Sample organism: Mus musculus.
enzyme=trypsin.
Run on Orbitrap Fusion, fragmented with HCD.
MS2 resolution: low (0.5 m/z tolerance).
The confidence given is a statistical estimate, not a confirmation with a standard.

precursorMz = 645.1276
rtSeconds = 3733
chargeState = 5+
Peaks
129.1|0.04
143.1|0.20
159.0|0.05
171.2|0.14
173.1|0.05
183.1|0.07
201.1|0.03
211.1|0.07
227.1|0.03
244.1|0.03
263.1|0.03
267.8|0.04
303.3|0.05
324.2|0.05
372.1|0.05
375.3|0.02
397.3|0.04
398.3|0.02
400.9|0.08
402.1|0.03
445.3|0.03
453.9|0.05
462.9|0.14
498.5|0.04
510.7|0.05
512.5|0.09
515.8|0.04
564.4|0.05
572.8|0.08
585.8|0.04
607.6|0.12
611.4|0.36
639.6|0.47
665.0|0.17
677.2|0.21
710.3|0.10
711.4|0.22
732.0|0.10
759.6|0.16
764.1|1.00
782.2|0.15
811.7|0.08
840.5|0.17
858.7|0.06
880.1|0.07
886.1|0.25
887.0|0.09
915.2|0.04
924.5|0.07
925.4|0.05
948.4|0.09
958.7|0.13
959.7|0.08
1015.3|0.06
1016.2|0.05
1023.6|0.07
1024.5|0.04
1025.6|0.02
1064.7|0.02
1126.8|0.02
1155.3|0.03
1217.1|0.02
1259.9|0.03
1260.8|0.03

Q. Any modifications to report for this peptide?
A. No, none to report.

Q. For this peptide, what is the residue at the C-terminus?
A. The residue is lysine (K).

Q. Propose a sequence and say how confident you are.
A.
1. VAPLWHSSSEVLSLADRTLETEGHGMDRK (almost certain, 99%)

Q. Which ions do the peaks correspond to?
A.
303.3,y2
400.9,y7(2+)
515.8,y9(2+)
858.7,y15(2+)
572.8,y15(3+)
915.2,y16(2+)
958.7,y17(2+)
639.6,y17(3+)
1015.3,y18(2+)
677.2,y18(3+)
1064.7,y19(2+)
710.3,y19(3+)
782.2,y21(3+)
1259.9,y23(2+)
840.5,y23(3+)
171.2,b2
129.1,y1-18
143.1,a2
886.1,y24(3+) or b25-18(3+)
159.0,W immonium